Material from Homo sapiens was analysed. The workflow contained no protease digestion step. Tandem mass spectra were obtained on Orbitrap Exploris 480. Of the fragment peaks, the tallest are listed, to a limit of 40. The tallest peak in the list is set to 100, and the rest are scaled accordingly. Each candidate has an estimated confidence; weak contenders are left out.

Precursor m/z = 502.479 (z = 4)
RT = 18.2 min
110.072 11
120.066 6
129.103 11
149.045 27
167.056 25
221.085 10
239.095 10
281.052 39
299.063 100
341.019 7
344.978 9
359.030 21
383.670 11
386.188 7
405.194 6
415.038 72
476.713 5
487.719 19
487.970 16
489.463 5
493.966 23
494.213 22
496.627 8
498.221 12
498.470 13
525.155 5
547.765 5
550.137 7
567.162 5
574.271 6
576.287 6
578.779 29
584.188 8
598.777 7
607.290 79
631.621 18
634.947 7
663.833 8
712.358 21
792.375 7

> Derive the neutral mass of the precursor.
The expression (m/z − 1.00728) × 4 evaluates to 2005.887 Da.

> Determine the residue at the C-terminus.
T, threonine.

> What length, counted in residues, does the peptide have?
17 amino acid residues.

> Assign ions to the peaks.
110.072 is Imm-H, 120.066 is y1, 386.188 is y9^3, 405.194 is y10^3, 494.213 is b10-H2O^2, 498.221 is parent-NH3^4, 498.470 is parent-NH3^4+i, 567.162 is b5-NH3, 574.271 is y14^3, 578.779 is y9^2, 584.188 is b5, 598.777 is y10-NH3^2, 607.290 is y10^2, 631.621 is y16^3, 663.833 is y11^2, 712.358 is y12^2, 792.375 is y13^2

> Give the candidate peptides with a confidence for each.
1) NGDHC(cam)PLGPGRC(cam)C(cam)RLHT 99%

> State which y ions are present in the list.
y1, y9, y10, y11, y12, y13, y14 and y16.

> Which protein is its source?
Growth/differentiation factor 15 (GDF15, Q99988), residues 199 to 215.